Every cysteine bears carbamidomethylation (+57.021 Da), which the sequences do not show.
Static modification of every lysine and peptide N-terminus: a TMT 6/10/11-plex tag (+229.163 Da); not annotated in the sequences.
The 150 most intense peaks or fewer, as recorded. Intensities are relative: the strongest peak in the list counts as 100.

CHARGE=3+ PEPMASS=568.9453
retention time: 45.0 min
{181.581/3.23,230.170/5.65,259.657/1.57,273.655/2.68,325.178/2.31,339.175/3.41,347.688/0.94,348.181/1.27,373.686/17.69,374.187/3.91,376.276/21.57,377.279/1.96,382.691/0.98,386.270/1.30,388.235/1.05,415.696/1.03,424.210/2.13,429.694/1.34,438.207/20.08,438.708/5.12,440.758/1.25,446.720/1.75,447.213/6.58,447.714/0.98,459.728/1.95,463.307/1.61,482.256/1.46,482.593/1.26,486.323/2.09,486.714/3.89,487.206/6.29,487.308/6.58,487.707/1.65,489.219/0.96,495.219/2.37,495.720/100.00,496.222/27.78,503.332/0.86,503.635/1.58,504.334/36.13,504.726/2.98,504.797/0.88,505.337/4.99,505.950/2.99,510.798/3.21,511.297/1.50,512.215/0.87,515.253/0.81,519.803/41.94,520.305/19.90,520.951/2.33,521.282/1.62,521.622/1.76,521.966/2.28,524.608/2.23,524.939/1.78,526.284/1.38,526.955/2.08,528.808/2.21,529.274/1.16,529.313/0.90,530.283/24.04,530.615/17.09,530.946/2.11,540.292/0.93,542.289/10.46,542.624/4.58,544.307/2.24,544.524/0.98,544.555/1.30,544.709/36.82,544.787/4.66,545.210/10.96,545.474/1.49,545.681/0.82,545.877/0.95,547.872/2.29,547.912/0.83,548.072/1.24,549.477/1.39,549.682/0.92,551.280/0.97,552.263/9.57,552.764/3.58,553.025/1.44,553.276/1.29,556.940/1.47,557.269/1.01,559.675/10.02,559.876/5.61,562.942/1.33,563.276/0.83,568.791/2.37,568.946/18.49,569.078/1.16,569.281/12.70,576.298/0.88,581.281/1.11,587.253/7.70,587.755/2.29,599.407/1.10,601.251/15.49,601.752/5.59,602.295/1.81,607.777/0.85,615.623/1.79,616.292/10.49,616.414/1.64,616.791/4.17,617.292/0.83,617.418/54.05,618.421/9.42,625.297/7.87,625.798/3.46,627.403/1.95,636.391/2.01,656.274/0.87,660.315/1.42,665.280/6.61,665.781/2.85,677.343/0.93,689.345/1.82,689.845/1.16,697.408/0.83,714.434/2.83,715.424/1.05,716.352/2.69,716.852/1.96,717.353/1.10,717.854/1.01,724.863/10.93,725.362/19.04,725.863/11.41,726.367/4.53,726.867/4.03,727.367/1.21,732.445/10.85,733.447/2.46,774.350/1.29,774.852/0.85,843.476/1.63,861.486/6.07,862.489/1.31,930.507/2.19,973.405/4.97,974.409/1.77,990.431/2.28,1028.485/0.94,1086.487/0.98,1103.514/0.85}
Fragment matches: y1 = 376.276, y2 = 504.334, y3 = 617.418, y4 = 732.445, y5 = 861.486, y6 = 1028.485, b1 = 386.270, b2^2 = 273.655, b3 = 677.343, b3^2 = 339.175, b6^2 = 544.709, b7^2 = 601.251, b8^2 = 665.280, y2-18 = 486.323, y2-17 = 487.308, y3-18 = 599.407, y4-18 = 714.434, y4-17 = 715.424, y5-18 = 843.476, y6-98 = 930.507, b2-17 = 529.274, b3-17 = 660.315, b4-98^2 = 373.686, b5-98^2 = 438.207, b6-98 = 990.431, b6-98^2 = 495.720, b7-98 = 1103.514, b7-98^2 = 552.263, b8-98^2 = 616.292, b8-18^2 = 656.274, precursor-18^3 = 562.942, precursor^3 = 568.946, cleaved tag = 230.170, b4-98^2+i = 374.187, y1+i = 377.279, b5-98^2+i = 438.708, b6-98^2+i = 496.222, y2+i = 505.337, b6^2+i = 545.210, b7-98^2+i = 552.764, precursor-18^3+i = 563.276, precursor^3+i = 569.281, b7^2+i = 601.752, b8-98^2+i = 616.791, b8-98^2+2i = 617.292, y3+i = 618.421, b8^2+i = 665.781, y4+i = 733.447, y5+i = 862.489
Match: RCMS[+79.9663]EDIQK (prob. 99%)
Modified residues: phosphorylation on S4; Elemental formula: C61[13C]8H120N17[15N]2O24PS2; Calculated mass: 1703.8142 Da; Precursor mass error: -0.1 ppm; Bonds covered: 8 of 8; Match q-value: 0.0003; Protein: Uncharacterized protein (PF3D7_0724700, C0H4P2); Neutral mass: 1703.814 Da

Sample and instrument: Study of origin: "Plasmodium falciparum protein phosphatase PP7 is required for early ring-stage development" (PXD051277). The biological material was derived from Plasmodium falciparum 3D7. Sample details: strain: 3D7 DiCre PP7-HA:loxP; material: schizonts (saponin-lysed parasite pellet); medium: RPMI 1640 with Albumax II in human erythrocytes; extract: SMOAC phosphopeptide enrichment, basic reversed-phase fractionation; tmt channels: vehicle (DMSO) vs rapamycin-induced PP7 disruption, 5 each; fraction: fraction 4. The proteins had been digested by trypsin. Instrument used: Orbitrap Eclipse. Fragmentation used: CID.